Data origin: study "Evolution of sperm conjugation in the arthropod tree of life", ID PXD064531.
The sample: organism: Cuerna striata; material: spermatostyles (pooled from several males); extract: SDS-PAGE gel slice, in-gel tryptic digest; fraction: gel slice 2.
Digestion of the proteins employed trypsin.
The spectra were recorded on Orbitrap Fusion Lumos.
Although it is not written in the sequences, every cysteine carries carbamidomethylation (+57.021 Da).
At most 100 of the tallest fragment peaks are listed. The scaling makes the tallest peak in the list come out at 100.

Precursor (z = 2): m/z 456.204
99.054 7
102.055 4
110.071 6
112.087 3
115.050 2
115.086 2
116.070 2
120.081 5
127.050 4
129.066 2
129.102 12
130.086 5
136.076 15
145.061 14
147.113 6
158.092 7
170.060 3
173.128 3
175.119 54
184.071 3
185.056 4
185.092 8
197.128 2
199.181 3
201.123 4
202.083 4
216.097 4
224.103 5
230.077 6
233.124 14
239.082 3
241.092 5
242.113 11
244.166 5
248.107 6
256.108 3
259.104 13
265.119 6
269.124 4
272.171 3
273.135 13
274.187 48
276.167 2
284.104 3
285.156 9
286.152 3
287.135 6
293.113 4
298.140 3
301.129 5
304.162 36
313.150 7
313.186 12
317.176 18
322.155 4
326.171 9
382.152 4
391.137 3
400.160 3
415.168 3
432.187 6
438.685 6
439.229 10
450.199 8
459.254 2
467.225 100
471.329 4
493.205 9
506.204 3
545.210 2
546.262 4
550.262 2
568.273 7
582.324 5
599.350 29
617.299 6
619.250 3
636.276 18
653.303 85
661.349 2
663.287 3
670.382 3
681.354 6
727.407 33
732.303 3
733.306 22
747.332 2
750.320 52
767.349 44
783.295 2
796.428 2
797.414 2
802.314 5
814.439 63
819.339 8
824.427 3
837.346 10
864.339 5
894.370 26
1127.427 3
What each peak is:
175.119 y1 +R
304.162 y2 +E
467.225 y3 +Y
653.303 y4 +W
767.349 y5 +N
145.061 b2 +GS
259.104 b3 +N
158.092 y1-NH3
286.152 y2-H2O
287.135 y2-NH3
450.199 y3-NH3
636.276 y4-NH3
750.320 y5-NH3
837.346 y6-NH3
127.050 b2-H2O
241.092 b3-H2O
184.071 int SN-H2O
202.083 int SN
265.119 int YE-CO
273.135 int NW-CO
293.113 int YE
301.129 int NW
102.055 Imm-E
112.087 Imm-R-NH3
136.076 Imm-Y
Candidates, best first: {"GSNWYER": 0.99}
Mods: none; Chemical formula: C40H54N12O13; Monoisotopic mass: 910.3933 Da; Cleavages seen: 5 of 6; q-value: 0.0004; Precursor neutral mass: 910.393 Da; Residues whose order the peaks leave open: G1-S2